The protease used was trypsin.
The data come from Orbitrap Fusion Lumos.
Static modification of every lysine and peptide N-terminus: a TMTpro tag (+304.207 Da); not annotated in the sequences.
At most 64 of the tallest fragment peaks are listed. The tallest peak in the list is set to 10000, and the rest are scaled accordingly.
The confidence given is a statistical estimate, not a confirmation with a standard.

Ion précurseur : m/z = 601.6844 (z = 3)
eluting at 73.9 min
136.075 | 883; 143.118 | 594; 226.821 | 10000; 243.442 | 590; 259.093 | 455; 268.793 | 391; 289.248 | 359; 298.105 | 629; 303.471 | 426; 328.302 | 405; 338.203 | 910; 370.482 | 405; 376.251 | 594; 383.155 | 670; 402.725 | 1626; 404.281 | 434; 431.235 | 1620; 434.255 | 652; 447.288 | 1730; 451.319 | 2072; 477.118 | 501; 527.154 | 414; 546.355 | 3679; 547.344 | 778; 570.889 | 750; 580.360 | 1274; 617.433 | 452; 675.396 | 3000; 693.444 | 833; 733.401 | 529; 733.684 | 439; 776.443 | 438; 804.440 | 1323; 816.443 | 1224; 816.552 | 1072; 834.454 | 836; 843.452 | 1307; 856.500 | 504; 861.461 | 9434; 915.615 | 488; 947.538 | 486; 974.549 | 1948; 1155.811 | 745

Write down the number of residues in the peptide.
The peptide has 10 residues.

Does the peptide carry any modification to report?
The answer is no.

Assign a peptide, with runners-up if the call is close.
VEEATIYLEK
ID confidence: 0.99
Could also be: none in contention

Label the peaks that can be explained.
  136.08 immonium Y
  404.28 b1
  451.32 y1
  580.36 y2
  693.44 y3
  733.40 b4
  816.44 b5-H2O
  834.45 b5
  856.50 y4
  947.54 b6

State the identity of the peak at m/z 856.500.
The identity of the m/z 856.500 peak is y4: the last 4 residues (YLEK), charge 1+.

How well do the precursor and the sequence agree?
Compared with the calculated m/z (601.6847), the error amounts to -0.5 ppm.

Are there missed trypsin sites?
Missed cleavages: none.